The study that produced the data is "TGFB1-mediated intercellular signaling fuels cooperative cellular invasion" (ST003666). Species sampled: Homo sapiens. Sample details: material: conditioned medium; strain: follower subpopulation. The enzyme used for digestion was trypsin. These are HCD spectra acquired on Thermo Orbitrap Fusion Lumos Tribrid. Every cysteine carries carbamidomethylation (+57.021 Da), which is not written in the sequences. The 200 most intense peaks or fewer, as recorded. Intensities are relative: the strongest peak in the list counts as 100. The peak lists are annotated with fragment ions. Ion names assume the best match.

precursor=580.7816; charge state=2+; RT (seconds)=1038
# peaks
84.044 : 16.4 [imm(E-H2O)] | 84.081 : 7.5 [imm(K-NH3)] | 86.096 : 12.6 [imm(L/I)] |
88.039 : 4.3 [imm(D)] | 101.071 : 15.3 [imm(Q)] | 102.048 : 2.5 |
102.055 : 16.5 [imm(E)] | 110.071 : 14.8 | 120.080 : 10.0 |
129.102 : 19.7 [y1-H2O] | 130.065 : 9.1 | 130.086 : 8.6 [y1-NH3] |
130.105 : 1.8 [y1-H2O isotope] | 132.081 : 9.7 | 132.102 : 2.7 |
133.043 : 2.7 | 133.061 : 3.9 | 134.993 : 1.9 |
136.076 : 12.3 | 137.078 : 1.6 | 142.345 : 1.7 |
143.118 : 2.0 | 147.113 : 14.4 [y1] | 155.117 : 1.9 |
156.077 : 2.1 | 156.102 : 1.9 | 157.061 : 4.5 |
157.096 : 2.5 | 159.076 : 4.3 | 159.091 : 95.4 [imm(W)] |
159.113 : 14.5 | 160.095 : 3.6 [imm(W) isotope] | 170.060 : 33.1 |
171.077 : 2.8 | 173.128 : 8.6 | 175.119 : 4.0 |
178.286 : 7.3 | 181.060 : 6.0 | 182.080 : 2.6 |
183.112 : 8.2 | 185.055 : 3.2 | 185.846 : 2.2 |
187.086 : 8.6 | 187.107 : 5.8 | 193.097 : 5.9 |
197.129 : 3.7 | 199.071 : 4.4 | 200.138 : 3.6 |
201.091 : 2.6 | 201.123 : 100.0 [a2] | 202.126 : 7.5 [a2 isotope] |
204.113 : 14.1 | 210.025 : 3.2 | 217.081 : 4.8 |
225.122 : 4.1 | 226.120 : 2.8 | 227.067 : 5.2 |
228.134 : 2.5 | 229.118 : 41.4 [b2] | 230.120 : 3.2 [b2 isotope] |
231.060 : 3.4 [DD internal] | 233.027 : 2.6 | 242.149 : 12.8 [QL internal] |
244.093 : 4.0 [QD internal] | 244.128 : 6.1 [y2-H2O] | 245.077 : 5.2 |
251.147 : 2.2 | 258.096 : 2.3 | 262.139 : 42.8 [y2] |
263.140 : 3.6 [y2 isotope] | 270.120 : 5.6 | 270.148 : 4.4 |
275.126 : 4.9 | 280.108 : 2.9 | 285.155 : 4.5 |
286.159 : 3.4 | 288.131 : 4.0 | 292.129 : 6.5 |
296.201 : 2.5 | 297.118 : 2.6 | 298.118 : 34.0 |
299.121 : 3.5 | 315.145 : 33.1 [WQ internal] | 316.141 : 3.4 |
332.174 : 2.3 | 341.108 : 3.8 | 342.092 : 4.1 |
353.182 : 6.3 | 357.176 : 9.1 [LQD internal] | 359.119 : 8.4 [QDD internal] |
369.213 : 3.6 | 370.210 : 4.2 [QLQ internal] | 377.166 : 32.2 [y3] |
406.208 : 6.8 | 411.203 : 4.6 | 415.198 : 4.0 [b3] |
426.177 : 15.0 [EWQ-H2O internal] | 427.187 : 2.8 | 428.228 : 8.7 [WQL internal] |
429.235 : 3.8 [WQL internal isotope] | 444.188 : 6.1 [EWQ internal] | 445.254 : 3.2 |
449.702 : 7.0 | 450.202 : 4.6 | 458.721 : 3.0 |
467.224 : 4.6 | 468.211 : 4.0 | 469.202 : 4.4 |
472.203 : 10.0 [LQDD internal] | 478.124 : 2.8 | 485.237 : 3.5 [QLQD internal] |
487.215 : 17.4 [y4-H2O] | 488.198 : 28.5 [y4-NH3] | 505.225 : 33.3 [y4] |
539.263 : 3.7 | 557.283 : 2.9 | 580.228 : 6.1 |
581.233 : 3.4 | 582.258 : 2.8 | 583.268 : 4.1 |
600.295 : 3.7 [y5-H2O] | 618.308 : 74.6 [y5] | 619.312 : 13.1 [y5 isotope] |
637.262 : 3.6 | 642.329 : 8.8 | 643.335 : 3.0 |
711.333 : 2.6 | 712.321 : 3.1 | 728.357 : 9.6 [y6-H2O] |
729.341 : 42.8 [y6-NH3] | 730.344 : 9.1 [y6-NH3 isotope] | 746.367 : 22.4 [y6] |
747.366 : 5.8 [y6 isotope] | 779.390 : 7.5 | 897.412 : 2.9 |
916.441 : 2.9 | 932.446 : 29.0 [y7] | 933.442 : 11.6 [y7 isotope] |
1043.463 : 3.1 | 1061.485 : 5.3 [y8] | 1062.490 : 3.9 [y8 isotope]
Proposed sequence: VEWQLQDDK
Confidence: 0.99
Error: -2.0 ppm
Share of listed intensity explained: 65%
Backbone bonds with an ion: 8 of 8
Protein match: NPC intracellular cholesterol transporter 2 (NPC2, P61916)
Residues: 126-134
Taxon: Homo sapiens
Neutral mass: 1159.549 Da
Stretches of unproven order: none